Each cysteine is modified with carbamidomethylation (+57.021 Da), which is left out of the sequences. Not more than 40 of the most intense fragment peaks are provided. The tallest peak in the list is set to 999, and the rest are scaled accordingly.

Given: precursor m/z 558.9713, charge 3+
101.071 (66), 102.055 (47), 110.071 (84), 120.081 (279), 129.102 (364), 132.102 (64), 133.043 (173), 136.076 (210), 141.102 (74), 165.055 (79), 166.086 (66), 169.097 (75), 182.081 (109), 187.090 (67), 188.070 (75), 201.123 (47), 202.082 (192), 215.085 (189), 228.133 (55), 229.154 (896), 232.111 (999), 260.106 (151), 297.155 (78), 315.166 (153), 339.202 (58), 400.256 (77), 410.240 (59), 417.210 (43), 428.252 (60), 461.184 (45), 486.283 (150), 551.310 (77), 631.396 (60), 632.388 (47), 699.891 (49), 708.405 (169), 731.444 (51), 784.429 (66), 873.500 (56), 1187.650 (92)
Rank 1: CVSNINQKVKFQPL
Assignment confidence: 90%
Mods: only the fixed ones; Chemical formula: C74H123N21O21S; Theoretical neutral mass: 1673.8923 Da; Error: -0.1 ppm; Cleavages seen: 6 of 13; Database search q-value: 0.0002; Order not fixed by the main ion series: C1-V2, S3-N4, I5-K8, K10-Q12
Interpreted peaks: immonium Q = 101.071; immonium F = 120.081; y1 = 132.102; a1 = 133.043; internal SN = 202.082; internal NI = 228.133; y2 = 229.154; a2 = 232.111; b2 = 260.106; internal SNI-H2O = 297.155; internal SNI = 315.166; y3-H2O = 339.202; b4 = 461.184; y5 = 632.388; y12-NH3(2+) = 699.891; y12(2+) = 708.405; y6 = 731.444

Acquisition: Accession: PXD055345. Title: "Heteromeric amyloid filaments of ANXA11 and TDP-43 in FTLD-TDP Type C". The sample under study is from Homo sapiens. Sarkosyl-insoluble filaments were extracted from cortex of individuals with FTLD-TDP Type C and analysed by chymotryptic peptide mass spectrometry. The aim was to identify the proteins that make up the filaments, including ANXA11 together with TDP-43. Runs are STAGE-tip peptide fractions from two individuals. Sample details: material: prefrontal cortex, sarkosyl-insoluble filament extract; clinical group: FTLD-TDP type C; extract: sarkosyl-insoluble, chymotrypsin digest; fraction: 2. Digested with chymotrypsin. Instrument used: Q Exactive Plus. Fragmentation used: HCD.